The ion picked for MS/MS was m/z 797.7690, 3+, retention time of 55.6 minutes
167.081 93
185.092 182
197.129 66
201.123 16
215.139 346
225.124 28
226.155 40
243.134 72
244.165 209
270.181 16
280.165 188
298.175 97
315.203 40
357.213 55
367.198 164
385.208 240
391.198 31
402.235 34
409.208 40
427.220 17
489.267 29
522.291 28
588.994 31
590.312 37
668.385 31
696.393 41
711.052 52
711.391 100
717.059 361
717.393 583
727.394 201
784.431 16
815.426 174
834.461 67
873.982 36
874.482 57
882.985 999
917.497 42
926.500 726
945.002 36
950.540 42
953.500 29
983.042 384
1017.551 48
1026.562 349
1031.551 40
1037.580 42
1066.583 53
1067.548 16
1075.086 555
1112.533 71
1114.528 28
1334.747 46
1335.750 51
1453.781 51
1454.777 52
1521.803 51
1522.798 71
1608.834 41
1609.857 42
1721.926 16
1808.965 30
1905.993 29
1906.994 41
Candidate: EIPSLSPTIPRQGSLPQTSSAPK
P(correct): 0.99
Modifications: none; Chemical formula: C104H175N29O35; Precursor error: +1.9 ppm; Species: Homo sapiens; Neutral mass: 2390.285 Da; Order not fixed by the main ion series: E1-I2, T8-I9, P10-L15, P16-Q17, P22-K23
Ions assigned: 244.165 [y(2)]; 315.203 [y(3)]; 402.235 [y(4)]; 489.267 [y(5)]; 590.312 [y(6)]; 815.426 [y(8)]; 1453.781 [y(14)]; 727.394 [y(14)++]; 834.461 [y(16)++]; 882.985 [y(17)++]; 926.500 [y(18)++]; 983.042 [y(19)++]; 1026.562 [y(20)++]; 1075.086 [y(21)++]; 717.059 [y(21)+++]; 243.134 [b(2)]; 427.220 [b(4)]; 226.155 [y(2)-H2O]; 298.175 [y(3)-NH3]; 385.208 [y(4)-NH3]; 873.982 [y(17)-H2O++]; 917.497 [y(18)-H2O++]; 1066.583 [y(21)-NH3++]; 225.124 [b(2)-H2O]; 409.208 [b(4)-H2O]; 522.291 [b(5)-H2O]; 215.139 [a(2)]; 167.081 [int(PS-H2O)]; 185.092 [int(PS)]; 201.123 [int(SL)]; 717.393 [y(21)+++ isotope]; 874.482 [y(17)-H2O++ isotope]; 1454.777 [y(14) isotope]

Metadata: The sample derives from Homo sapiens. Digest: trypsin. Fragmented by HCD.